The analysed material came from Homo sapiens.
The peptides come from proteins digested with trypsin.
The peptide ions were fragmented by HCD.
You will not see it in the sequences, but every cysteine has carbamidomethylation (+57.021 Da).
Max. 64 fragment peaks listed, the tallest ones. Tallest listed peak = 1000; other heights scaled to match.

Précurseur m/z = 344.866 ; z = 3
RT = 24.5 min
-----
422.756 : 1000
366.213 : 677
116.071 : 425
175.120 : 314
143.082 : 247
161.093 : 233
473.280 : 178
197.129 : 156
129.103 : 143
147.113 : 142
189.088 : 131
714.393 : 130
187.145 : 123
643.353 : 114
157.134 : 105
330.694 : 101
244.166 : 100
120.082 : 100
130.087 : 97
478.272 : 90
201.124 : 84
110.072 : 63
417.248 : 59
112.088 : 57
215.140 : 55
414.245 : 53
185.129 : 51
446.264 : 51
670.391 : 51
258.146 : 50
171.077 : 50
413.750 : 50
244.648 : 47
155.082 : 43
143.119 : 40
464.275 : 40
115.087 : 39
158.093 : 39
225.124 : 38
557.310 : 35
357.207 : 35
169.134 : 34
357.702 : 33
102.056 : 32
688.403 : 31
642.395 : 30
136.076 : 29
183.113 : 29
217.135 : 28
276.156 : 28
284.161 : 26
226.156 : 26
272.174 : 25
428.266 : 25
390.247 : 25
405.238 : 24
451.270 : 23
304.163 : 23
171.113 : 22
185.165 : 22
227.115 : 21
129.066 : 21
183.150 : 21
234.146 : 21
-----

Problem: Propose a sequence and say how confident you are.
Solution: STLASRLER
How sure: 0.99

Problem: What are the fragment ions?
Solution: E immonium (102.056); R-NH3 immonium (112.088); internal-LA-CO (157.134); y1-NH3 (158.093); a2 (161.093); b2-H2O (171.077); y1 (175.120); internal-LA (185.129); internal-TL-CO (187.145); b2 (189.088); internal-TL-H2O (197.129); internal-TL (215.140); b3-H2O (284.161); y2 (304.163); y5(2+) (330.694); y6-H2O(2+) (357.207); y6-NH3(2+) (357.702); y6(2+) (366.213); y7-H2O(2+) (413.750); y7-NH3(2+) (414.245); y3 (417.248); y7(2+) (422.756); internal-LASR (428.266); y8-H2O(2+) (464.275); y8(2+) (473.280); y5-NH3 (643.353); y6-NH3 (714.393)

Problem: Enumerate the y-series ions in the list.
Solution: y1, y2, y3, y5, y6, y7 and y8.

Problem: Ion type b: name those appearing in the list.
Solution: b2.

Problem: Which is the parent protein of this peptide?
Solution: Aldehyde dehydrogenase family 16 member A1 (ALDH16A1, Q8IZ83), residues 604 to 612.